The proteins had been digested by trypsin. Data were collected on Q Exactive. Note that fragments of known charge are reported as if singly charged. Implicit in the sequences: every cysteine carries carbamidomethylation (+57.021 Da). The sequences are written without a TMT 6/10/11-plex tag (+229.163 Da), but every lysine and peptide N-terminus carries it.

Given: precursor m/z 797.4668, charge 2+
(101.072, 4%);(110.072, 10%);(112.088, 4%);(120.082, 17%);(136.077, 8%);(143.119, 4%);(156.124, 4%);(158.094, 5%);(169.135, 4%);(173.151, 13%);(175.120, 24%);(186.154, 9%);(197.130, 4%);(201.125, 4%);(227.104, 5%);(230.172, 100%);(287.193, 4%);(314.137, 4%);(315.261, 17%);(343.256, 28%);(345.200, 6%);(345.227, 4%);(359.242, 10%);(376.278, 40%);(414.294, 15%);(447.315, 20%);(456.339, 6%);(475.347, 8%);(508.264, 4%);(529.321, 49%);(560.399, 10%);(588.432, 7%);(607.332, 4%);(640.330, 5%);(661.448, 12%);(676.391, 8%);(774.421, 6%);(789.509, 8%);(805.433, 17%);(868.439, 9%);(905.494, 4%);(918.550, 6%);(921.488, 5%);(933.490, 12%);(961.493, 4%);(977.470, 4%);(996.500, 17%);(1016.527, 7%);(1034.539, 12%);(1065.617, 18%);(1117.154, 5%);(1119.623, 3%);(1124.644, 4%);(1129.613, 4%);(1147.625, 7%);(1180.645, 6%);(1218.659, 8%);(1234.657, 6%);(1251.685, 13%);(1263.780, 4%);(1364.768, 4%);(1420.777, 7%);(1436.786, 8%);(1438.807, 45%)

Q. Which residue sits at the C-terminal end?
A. K = lysine.

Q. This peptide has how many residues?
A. Its length is 10 residues.

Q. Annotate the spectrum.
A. imm Q (101.07); imm F (120.08); cleaved tag (230.17); a1 (315.26); b1 (343.26); y1 (376.28); b2 (414.29); y2 (447.32); b3 (529.32); y3 (560.40); y4 (661.45); b4 (676.39); y5 (789.51); b5 (805.43); a6 (905.49); y6 (918.55); b6 (933.49); b7-H2O (1016.53); b7 (1034.54); y7 (1065.62); a8 (1119.62); b8-H2O (1129.61); b8 (1147.63); y8 (1180.65); b9 (1218.66); y9-NH3 (1234.66); y9 (1251.69)

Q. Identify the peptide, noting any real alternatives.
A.
  LADFEQTLAK | 99%

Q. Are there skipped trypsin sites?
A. No.

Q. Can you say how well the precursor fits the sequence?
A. Error in ppm: +0.7 (calculated m/z 797.4663).

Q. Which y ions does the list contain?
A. y1, y2, y3, y4, y5, y6, y7, y8 and y9.